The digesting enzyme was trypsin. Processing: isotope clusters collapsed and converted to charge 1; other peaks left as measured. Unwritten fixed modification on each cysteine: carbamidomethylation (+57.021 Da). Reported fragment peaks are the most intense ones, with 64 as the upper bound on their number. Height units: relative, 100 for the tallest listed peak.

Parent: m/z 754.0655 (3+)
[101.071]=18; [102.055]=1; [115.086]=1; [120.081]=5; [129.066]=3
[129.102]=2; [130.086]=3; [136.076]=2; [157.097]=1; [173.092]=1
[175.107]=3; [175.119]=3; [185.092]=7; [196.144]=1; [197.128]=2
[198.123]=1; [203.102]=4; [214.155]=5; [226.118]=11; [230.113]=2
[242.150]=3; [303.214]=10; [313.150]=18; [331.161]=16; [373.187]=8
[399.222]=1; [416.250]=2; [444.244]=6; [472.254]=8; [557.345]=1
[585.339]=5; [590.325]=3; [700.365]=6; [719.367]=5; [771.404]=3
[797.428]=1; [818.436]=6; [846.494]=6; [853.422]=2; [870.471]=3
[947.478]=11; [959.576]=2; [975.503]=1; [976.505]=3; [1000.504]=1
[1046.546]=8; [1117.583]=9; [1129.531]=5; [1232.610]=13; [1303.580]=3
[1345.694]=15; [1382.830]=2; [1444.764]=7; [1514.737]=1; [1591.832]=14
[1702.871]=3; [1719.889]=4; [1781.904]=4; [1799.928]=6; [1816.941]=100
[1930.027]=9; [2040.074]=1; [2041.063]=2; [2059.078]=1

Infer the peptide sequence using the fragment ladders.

With a charge of 3+, the precursor at m/z 754.0655 amounts to 2259.175 Da as a neutral molecule.

The y ions, taken from the C-terminus, build up from water plus a proton (19.018):
y1 175.119: +156.101 = R
y2 303.214: +128.095 = K
y 590.325: +287.111 = perhaps T + W (order unknown)
y 719.367: +129.042 = E
y 818.436: +99.069 = V
y 947.478: +129.042 = E
y 1046.546: +99.068 = V
y 1117.583: +71.037 = A
y 1232.610: +115.027 = D
y 1345.694: +113.084 = L/I
y 1444.764: +99.070 = V
y 1591.832: +147.068 = F
y 1719.889: +128.057 = Q
y 1816.941: +97.052 = P
y 1930.027: +113.086 = L/I
MH+ - last y ion: 330.15 = unidentified residues

From the N-terminus, the b series, with one proton (1.007) as its origin:
b2 203.102: +202.095 = perhaps A + M, or T + T (order unknown)
b3 331.161: +128.059 = Q
b4 444.244: +113.083 = L/I

That gives [202.095 Da]QLPQFVLDAVEVE[287.111 Da]KR; these steps do not settle the rest. L = Leu or Ile.

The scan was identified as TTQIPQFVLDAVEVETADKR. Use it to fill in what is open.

- TT: calculated 202.095, observed 202.095
- TAD: calculated 287.112, observed 287.111
Calculated mass 2259.175 Da; observed 2259.175 Da.

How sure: confident, 99%
Assigned peaks:
m/z 101.071: Q immonium
m/z 102.055: E immonium
m/z 120.081: F immonium
m/z 173.092: internal TA
m/z 175.107: a_2
m/z 175.119: y_1
m/z 185.092: b_2-H2O
m/z 198.123: internal PQ-CO
m/z 203.102: b_2
m/z 214.155: internal QI-CO
m/z 226.118: internal PQ
m/z 230.113: internal TQ
m/z 242.150: internal QI
m/z 303.214: y_2
m/z 313.150: b_3-H2O
m/z 331.161: b_3
m/z 373.187: internal PQF
m/z 399.222: internal VLDA
m/z 416.250: a_4
m/z 444.244: b_4
m/z 472.254: y_4-NH3
m/z 585.339: internal PQFVL
m/z 590.325: y_5
m/z 700.365: internal PQFVLD
m/z 719.367: y_6
m/z 818.436: y_7
m/z 947.478: y_8
m/z 1046.546: y_9
m/z 1117.583: y_10
m/z 1232.610: y_11
m/z 1345.694: y_12
m/z 1444.764: y_13
m/z 1591.832: y_14
m/z 1702.871: y_15-NH3
m/z 1719.889: y_15
m/z 1799.928: y_16-NH3
m/z 1816.941: y_16
m/z 1930.027: y_17
m/z 2040.074: y_18-H2O
m/z 2041.063: y_18-NH3